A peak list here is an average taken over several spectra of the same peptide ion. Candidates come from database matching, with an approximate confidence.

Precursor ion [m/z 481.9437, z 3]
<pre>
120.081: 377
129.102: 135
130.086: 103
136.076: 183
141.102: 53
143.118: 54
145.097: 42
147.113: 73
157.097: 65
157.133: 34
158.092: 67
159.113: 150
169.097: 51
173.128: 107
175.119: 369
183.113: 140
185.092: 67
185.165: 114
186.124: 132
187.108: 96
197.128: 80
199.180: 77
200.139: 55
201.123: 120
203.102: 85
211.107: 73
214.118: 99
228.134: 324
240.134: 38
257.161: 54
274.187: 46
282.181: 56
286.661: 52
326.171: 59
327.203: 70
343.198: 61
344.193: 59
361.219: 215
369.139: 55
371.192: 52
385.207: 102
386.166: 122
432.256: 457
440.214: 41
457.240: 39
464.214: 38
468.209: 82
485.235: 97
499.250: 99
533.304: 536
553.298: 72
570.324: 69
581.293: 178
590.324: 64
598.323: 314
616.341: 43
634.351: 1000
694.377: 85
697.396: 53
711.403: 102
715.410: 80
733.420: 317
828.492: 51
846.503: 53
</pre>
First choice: INVGDVLVTTASVR, 99%
Modifications: none
Formula: C62H110N18O21
Calculated mass: 1442.8093 Da
Taxon: Escherichia coli
Marked peaks: 129.102 [VG-CO internal], 157.097 [VG internal], 158.092 [y(1)-NH3], 159.113 [SV-CO internal], 169.097 [SV-H2O internal], 173.128 [VT-CO internal], 175.119 [y(1)], 183.113 [VT-H2O internal], 185.092 [TT-H2O internal], 186.124 [NV-CO internal], 187.108 [SV internal], 200.139 [a(2)], 201.123 [VT internal], 203.102 [TT internal], 211.107 [b(2)-NH3], 214.118 [NV internal], 228.134 [b(2)], 257.161 [y(2)-NH3], 274.187 [y(2)], 327.203 [b(3)], 344.193 [y(3)-NH3], 361.219 [y(3)], 371.192 [VGDV internal], 385.207 [GDVL internal], 386.166 [NVGD internal], 432.256 [y(4)], 499.250 [b(5)], 533.304 [y(5)], 570.324 [a(6)], 581.293 [b(6)-NH3], 598.323 [b(6)], 616.341 [y(6)-H2O], 634.351 [y(6)], 694.377 [b(7)-NH3], 711.403 [b(7)], 715.410 [y(7)-H2O], 733.420 [y(7)], 828.492 [y(8)-H2O], 846.503 [y(8)]

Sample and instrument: The specimen is from Escherichia coli. The technique used to fragment the peptides was HCD.